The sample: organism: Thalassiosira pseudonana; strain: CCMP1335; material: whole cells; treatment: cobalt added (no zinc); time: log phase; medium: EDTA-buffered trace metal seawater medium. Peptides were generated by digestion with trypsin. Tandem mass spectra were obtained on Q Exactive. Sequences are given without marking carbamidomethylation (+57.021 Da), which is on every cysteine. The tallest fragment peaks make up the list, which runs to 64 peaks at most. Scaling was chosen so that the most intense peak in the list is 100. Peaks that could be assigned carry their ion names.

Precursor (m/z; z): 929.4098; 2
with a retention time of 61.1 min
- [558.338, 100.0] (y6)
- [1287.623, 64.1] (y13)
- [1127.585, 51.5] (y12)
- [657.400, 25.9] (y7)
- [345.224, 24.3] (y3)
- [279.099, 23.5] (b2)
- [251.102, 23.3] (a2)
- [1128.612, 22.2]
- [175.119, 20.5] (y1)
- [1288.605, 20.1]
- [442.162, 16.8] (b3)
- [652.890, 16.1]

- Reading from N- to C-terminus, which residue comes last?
  Arginine [R].

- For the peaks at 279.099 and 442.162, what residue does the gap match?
  They sit 163.063 apart, and that matches tyrosine (Y) (residue mass 163.063).

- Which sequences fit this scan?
  #1 YDYECGNNNAVGGVGLR: 99%

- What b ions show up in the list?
  b2 and b3.